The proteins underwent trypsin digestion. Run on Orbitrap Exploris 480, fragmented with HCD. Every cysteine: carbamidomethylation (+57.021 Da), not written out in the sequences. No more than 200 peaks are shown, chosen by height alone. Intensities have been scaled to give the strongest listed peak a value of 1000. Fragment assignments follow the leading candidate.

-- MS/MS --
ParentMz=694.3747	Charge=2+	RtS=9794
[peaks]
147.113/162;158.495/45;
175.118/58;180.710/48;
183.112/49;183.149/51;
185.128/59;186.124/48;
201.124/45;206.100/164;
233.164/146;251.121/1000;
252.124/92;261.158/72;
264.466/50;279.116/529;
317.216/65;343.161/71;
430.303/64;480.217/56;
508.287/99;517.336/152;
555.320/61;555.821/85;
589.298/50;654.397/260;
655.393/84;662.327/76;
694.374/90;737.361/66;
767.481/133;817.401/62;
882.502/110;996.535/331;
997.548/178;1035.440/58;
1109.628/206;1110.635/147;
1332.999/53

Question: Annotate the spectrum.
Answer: y1 +K 147.113; y3 +GL 317.216; y4 +L 430.303; y5 +S 517.336; y6 +H 654.397; y7 +I 767.481; y8 +D 882.502; y9 +N 996.535; y10 +I 1109.628; y10++ 555.320; b2 +MF 279.116; a2 251.121; p++ 694.374; internal SL-H2O 183.112; internal SL 201.124; internal FI-CO 233.164; internal FI 261.158; internal IND 343.161; a2 13C 252.124; y10 13C 1110.635

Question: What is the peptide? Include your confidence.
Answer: MFINDIHSLGLK
Confidence: high

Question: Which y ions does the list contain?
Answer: y1, y3, y4, y5, y6, y7, y8, y9 and y10.

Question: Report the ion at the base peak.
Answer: m/z 251.121, ion a2, the first 2 residues (MF), charge 1+, minus CO.